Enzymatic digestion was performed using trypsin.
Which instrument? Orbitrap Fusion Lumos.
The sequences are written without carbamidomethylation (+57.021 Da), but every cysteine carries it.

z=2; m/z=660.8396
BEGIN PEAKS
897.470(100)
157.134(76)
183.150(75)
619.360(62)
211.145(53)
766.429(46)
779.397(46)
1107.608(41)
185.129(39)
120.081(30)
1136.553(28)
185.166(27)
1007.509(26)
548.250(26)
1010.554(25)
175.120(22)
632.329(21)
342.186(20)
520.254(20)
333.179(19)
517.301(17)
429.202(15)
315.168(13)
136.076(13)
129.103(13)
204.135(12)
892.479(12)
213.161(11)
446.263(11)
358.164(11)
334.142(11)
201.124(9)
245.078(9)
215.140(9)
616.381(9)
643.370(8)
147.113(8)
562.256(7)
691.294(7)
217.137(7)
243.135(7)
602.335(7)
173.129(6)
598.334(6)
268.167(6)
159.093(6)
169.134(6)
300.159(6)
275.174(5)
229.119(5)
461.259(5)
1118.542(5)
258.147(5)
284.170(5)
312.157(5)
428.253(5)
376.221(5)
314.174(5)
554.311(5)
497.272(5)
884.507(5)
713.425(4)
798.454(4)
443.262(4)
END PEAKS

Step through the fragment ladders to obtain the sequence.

Precursor neutral mass is 1319.665 Da (m/z 660.8396, charge state 2+).

y ions read from the C-terminal end; the starting point is water plus a proton (19.018):
y1 147.113: +128.095 = K
y2 204.135: +57.022 = G
y3 333.179: +129.044 = E
y4 446.263: +113.084 = L/I
y5 517.301: +71.038 = A
y6 632.329: +115.028 = D
y7 779.397: +147.068 = F
y8 892.479: +113.082 = L/I
y9 1007.509: +115.030 = D
y10 1136.553: +129.044 = E
What is left from the last y ion to MH+: 184.12 = a gap, perhaps A + L/I

The b ladder begins at 1.007 (a proton) and is read from the N-terminus:
b2 185.129: +184.122 = a gap, perhaps A + L/I
b3 314.174: +129.045 = E
b4 429.202: +115.028 = D

What the steps support is [184.122 Da]EDLFDALEGK; they leave the rest open. Mass does not tell L from I, so L stands for either.

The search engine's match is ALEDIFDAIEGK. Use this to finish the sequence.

Gap 184.122 -> AL (184.121)
Calculated mass 1319.661 Da; observed 1319.665 Da.

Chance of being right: 0.99
Annotation:
- immonium F, 120.081
- y1-H2O, 129.103
- y1, 147.113
- a2, 157.134
- b2, 185.129
- y2, 204.135
- int(DAI), 300.159
- b3, 314.174
- y3-H2O, 315.168
- y3, 333.179
- int(FDA), 334.142
- int(LED), 358.164
- y4-H2O, 428.253
- b4, 429.202
- y4, 446.263
- y5, 517.301
- y6, 632.329
- y7, 779.397
- y8, 892.479
- y9, 1007.509
- y10-H2O, 1118.542
- y10, 1136.553
Likely interfering peptide: VLPIMFPALYR (2+, m/z 660.38): y1 175.120, b2 213.161, y5 619.360, y6 766.429, y7 897.470, y8 1010.554, y9 1107.608